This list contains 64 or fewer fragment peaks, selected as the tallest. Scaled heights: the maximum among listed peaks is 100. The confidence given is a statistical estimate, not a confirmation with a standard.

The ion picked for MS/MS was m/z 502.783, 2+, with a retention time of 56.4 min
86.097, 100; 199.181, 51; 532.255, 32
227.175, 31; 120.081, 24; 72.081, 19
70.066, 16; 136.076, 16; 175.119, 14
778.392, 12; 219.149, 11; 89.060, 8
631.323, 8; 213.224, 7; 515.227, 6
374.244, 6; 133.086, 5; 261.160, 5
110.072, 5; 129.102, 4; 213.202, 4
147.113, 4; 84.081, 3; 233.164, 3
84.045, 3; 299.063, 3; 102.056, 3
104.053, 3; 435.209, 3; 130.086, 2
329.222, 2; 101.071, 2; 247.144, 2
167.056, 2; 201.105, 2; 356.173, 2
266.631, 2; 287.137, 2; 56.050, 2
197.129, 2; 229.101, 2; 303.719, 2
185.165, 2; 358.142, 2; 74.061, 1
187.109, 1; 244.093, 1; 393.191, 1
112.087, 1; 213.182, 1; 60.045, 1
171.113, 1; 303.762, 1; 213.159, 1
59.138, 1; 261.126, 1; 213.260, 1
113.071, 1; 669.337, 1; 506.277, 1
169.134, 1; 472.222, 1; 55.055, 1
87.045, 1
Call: LLFVPMER [99%]
Intensity explained: 79%; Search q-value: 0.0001; Stretches of unproven order: P5-E7
Peak assignments: 70.066: immonium P, 72.081: immonium V, 84.045: immonium E-H2O, 86.097: immonium L/I, 102.056: immonium E, 104.053: immonium M, 112.087: immonium R-NH3, 120.081: immonium F, 169.134: internal-VP-CO, 175.119: y1, 197.129: internal-VP, 199.181: a2, 201.105: internal-PM-CO, 219.149: internal-FV-CO, 227.175: b2, 229.101: internal-PM, 233.164: internal-LF-CO, 247.144: internal-FV, 261.160: internal-LF, 266.631: y4 2+, 287.137: y2-NH3, 358.142: internal-PME, 374.244: b3, 515.227: y4-NH3, 532.255: y4, 631.323: y5, 778.392: y6

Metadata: The sample is from Fructobacillus tropaeoli. Sample details: strain: CRL 2034; material: cell-free extract; medium: MRSf; time: 24 h growth; extract: size-exclusion chromatography selenium peak fraction, trypsin digest. Cleavage enzyme: trypsin. Tandem mass spectra were obtained on Q Exactive HF by means of HCD fragmentation.